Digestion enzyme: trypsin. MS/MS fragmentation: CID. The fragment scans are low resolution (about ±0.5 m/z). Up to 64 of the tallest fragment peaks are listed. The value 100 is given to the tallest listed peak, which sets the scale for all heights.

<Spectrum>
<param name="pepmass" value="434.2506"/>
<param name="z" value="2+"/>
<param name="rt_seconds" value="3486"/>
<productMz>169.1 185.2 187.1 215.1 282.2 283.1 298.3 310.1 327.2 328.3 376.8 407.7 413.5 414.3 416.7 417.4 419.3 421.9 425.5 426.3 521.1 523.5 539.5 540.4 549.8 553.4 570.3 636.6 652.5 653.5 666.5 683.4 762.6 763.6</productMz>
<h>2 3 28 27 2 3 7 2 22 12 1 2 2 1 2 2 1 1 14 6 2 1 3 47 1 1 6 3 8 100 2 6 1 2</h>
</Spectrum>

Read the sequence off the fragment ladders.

Precursor: m/z 434.2506; charge: 2+; neutral mass: 866.487 Da.

The y-ion series, read from the C-terminus, with a start of 19.018 (water plus a proton):
y? 185.2: +166.2 = a gap that this step does not resolve
y? 298.3: +113.1 = L/I
y? 426.3: +128.0 = K/Q
y? 540.4: +114.1 = N
y? 653.5: +113.1 = L/I
The last y ion falls 214.0 short of MH+, which corresponds to possibly D + V, or L/I + T

b-ion series, N-terminus onward, starting at 1.007 (a proton):
b2 215.1: +214.1 = possibly D + V, or L/I + T
b? 570.3: +355.2 = a gap that this step does not resolve
b? 683.4: +113.1 = L/I
Delta mass, final b ion to full peptide (MH+ minus water): 166.1 = a gap that this step does not resolve

What the steps support is (214.1 Da)LN(K/Q)L(166.2 Da); they leave the rest open. Any L could be I.

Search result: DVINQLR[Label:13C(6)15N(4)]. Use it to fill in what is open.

214.1 = DV (calculated 214.095)
166.2 = R[Label:13C(6)15N(4)] (calculated 166.109)
Calculated mass 866.485 Da; observed 866.487 Da.

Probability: 99%
Peak identities:
653.5  y5+
540.4  y4+
187.1  a2+
215.1  b2+
327.2  y5++
425.5  prec-H2O++
298.3  y2+
683.4  b6+
570.3  b5+
426.3  y3+
636.6  y5-NH3+
185.2  y1+